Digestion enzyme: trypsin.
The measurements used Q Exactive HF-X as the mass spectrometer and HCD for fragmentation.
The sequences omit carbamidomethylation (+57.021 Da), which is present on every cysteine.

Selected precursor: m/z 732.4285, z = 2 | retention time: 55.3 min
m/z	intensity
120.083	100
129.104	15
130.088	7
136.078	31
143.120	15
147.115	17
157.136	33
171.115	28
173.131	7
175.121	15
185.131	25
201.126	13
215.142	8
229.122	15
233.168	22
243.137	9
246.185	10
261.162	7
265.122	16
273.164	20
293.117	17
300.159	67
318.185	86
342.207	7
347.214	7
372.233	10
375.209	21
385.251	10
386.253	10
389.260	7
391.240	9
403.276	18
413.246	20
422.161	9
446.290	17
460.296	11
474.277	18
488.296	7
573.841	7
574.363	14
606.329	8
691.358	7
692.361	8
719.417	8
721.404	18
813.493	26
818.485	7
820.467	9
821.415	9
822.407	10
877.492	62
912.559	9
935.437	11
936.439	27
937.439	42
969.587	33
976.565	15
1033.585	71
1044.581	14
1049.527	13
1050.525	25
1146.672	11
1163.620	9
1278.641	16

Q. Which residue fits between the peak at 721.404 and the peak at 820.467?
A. Between the peaks lies a gap of 99.063, matching valine (V), for which the residue mass is 99.068.

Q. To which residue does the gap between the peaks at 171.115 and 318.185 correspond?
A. Taking the difference yields 147.070, in agreement with phenylalanine (F), residue mass 147.068.

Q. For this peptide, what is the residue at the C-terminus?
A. Lysine, symbol K.

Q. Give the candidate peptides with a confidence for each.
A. IGFIGVGVM(+15.99)GASIVK, 99%

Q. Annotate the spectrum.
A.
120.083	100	imm(F)
129.104	15	y1-H2O
130.088	7	y1-NH3
136.078	31	unassigned
143.120	15	a2
147.115	17	y1
157.136	33	unassigned
171.115	28	b2
173.131	7	unassigned
175.121	15	unassigned
185.131	25	unassigned
201.126	13	unassigned
215.142	8	unassigned
229.122	15	unassigned
233.168	22	unassigned
243.137	9	unassigned
246.185	10	y2
261.162	7	unassigned
265.122	16	unassigned
273.164	20	unassigned
293.117	17	unassigned
300.159	67	unassigned
318.185	86	b3
342.207	7	unassigned
347.214	7	unassigned
372.233	10	unassigned
375.209	21	internal-GFIG
385.251	10	unassigned
386.253	10	unassigned
389.260	7	unassigned
391.240	9	unassigned
403.276	18	unassigned
413.246	20	unassigned
422.161	9	unassigned
446.290	17	unassigned
460.296	11	a5
474.277	18	unassigned
488.296	7	b5
573.841	7	y12++
574.363	14	y6
606.329	8	unassigned
691.358	7	unassigned
692.361	8	unassigned
719.417	8	unassigned
721.404	18	y7
813.493	26	y9-CH4SO
818.485	7	unassigned
820.467	9	y8
821.415	9	unassigned
822.407	10	unassigned
877.492	62	y9
912.559	9	y10-CH4SO
935.437	11	unassigned
936.439	27	unassigned
937.439	42	unassigned
969.587	33	y11-CH4SO
976.565	15	y10
1033.585	71	y11
1044.581	14	unassigned
1049.527	13	unassigned
1050.525	25	unassigned
1146.672	11	y12
1163.620	9	unassigned
1278.641	16	unassigned
Likely also present: YEELGELLSDPEVISDTKR (3+, m/z 731.71): y1 175.121, b2 293.117, b3 422.161, y5 606.329, y6 719.417, y7 818.485, y9 1044.581